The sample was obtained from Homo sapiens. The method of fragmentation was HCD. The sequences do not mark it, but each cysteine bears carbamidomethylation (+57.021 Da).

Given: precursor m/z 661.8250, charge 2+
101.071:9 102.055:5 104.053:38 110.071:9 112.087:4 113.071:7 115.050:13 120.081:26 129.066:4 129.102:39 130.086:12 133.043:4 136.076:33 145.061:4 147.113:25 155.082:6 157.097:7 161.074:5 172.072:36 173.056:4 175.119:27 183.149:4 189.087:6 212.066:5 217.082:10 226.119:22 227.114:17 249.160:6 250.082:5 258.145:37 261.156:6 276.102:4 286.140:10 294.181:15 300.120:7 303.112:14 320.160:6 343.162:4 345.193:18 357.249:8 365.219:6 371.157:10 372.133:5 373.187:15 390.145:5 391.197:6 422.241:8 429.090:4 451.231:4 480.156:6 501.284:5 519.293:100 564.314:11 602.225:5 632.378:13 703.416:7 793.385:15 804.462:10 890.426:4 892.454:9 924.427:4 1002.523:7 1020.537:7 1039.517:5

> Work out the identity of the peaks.
- 147.11: y1
- 294.18: y2
- 365.22: y3
- 422.24: y4
- 519.29: y5
- 632.38: y6
- 703.42: y7
- 804.46: y8
- 1020.54: y10
- 115.05: b1
- 172.07: b2
- 303.11: b3
- 390.15: b4
- 129.10: y1-H2O
- 130.09: y1-NH3
- 1002.52: y10-H2O
- 372.13: b4-H2O
- 602.23: b6-H2O
- 101.07: internal GA-CO
- 129.07: internal GA
- 155.08: internal PG
- 189.09: internal SE-CO
- 217.08: internal SE
- 226.12: internal PGA
- 276.10: internal GMS
- 373.19: internal PGAF
- 102.06: immonium E
- 104.05: immonium M
- 120.08: immonium F

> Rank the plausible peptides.
1. [Carbamyl]-AGMSETALPGAFK, probability 0.99